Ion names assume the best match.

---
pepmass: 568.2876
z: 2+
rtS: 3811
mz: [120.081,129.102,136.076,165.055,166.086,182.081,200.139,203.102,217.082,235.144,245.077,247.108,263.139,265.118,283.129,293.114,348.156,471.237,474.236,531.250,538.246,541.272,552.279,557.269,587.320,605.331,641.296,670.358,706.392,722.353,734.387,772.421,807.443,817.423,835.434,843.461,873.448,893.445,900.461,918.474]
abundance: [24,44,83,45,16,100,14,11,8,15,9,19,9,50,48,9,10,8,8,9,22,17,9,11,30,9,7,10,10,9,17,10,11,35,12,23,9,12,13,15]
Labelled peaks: {"182.081": "y1", "283.129": "y2", "531.250": "y4", "772.421": "y6", "843.461": "y7", "293.114": "b2", "605.331": "b5", "474.236": "b4-18", "587.320": "b5-18", "734.387": "b6-18", "835.434": "b7-18", "265.118": "a2", "200.139": "AK internal", "203.102": "TT internal", "120.081": "immonium F", "136.076": "immonium Y"}
Assignment: EYAKIFTTY
Match probability: 0.99
Other contenders: nothing close
PTMs: none | Calculated mass: 1134.5597 Da | Protein: Lysophosphatidylcholine acyltransferase 2 (LPCAT2, Q7L5N7) | Protein positions: 495-503 | Organism: Homo sapiens

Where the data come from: The sample material stems from Homo sapiens. Sample details: extract: HLA-I bound peptides (immunoprecipitation). The peptides were not produced by a protease digestion step. MS/MS on Orbitrap Fusion Lumos, fragmentation by HCD.